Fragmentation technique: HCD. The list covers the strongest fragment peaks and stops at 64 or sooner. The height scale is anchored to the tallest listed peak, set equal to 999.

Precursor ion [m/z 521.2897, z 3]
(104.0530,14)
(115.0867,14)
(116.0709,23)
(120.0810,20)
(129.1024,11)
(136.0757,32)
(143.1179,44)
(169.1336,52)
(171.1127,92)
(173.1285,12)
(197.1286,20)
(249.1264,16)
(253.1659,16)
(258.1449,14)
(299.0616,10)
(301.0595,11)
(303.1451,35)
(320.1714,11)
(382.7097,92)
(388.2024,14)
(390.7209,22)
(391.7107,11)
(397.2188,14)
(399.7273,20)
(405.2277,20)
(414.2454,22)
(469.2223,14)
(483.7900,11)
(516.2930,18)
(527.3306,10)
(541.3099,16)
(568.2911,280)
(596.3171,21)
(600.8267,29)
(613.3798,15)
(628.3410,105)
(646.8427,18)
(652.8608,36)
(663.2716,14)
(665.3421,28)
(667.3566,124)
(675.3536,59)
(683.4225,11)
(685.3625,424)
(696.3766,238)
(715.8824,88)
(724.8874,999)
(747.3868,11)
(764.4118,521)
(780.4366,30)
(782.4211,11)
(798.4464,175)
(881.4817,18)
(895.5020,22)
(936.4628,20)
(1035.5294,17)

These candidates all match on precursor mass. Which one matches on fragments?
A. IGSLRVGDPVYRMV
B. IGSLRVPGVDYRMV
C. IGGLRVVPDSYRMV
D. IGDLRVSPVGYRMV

The answer is A. The number of matched b and y ions is 19 for A, 12 for B, 6 for C and 6 for D.

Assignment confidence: 99%
Annotated peaks: y2 (249.1264) | y3 (405.2277) | y4 (568.2911) | y5 (667.3566) | y6 (764.4118) | y6++ (382.7097) | y8 (936.4628) | y9 (1035.5294) | y10++ (596.3171) | y11++ (652.8608) | y12++ (696.3766) | y13++ (724.8874) | b2 (171.1127) | b3 (258.1449) | b5 (527.3306) | b7 (683.4225) | b8 (798.4464) | b8++ (399.7273) | b9 (895.5020) | y3-NH3 (388.2024) | y6-NH3 (747.3868) | y13-H2O++ (715.8824) | b8-H2O (780.4366) | b8-H2O++ (390.7209) | a2 (143.1179) | int(PV-CO) (169.1336) | int(PV) (197.1286) | int(YR) (320.1714) | int(GSLR) (414.2454) | int(PVYR) (516.2930) | M immonium (104.0530) | Y immonium (136.0757)